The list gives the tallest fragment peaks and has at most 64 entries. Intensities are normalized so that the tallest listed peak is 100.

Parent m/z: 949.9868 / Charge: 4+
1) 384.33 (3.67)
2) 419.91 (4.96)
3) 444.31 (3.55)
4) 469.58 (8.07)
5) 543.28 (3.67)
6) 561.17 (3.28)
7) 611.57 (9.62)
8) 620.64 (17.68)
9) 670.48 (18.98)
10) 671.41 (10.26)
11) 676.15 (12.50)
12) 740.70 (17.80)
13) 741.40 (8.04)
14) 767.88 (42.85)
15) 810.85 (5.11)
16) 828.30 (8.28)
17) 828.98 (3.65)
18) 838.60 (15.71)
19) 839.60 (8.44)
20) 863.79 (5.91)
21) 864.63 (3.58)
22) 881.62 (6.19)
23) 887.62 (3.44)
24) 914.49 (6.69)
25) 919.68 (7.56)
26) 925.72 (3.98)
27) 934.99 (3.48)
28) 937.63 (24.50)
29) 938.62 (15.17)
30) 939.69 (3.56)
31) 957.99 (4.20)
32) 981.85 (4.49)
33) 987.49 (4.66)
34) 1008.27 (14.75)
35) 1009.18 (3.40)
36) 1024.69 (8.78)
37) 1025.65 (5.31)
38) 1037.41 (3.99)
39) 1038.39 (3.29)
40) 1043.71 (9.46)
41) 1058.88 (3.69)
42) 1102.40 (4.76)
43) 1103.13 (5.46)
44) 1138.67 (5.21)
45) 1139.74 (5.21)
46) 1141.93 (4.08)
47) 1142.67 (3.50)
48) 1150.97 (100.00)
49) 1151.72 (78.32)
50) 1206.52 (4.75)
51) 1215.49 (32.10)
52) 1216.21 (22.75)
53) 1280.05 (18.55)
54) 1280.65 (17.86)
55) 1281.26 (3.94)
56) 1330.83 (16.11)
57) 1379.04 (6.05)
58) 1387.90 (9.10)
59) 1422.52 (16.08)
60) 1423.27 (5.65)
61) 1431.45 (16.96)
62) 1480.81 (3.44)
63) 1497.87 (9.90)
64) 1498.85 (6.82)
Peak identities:
828.30 → y14^2
1008.27 → y18^2
1058.88 → y19^2 +T
1102.40 → y20^2 +S
1150.97 → y21^2 +P
767.88 → y21^3
1215.49 → y22^2 +E
1280.05 → y23^2 +E
444.31 → b2 +[TMT6plex]-IT
670.48 → b4 +PE
838.60 → b6 +PA
937.63 → b7 +V
469.58 → b7^2
1024.69 → b8 +S
1138.67 → b9 +N
620.64 → b10^2 +T
1497.87 → b12 +EE
919.68 → b7-H2O
671.41 → b4 M+1
839.60 → b6 M+1
938.62 → b7 M+1
1025.65 → b8 M+1
1498.85 → b12 M+1
Candidate sequences:
1. [TMT6plex]-ITPEPAVSNTEEPSTTSTASNYPDVLTRPSLHR (prob. 0.99)
Formula: C160[13C]4H263N44[15N]O58
Theoretical neutral mass: 3795.9118 Da
Error: +1.7 ppm
Explained intensity: 52%
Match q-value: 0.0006
Protein's organism: Homo sapiens
Observed mass: 3795.918 Da
Stretches of unproven order: I1-T2, P3-E4, P5-A6, T16-A19, S20-R33

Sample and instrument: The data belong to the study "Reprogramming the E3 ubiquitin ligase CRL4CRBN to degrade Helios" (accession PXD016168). The sample was obtained from Homo sapiens. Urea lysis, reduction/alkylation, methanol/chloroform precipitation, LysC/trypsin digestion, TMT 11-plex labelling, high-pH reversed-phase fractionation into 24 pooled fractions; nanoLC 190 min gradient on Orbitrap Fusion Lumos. Sample details: run type: fraction series; strain: Jurkat; material: cells; health: T-cell acute lymphoblastic leukemia cell line; time: 4 hours; tmt channels: vehicle (DMSO) x3, ALV1 1 µM, ALV2 1 µM; fraction: 16. Proteolytic enzyme: trypsin. Fragmentation was carried out by CID, with Orbitrap Fusion Lumos as the instrument. Expect fragment mass errors of up to 0.5 m/z.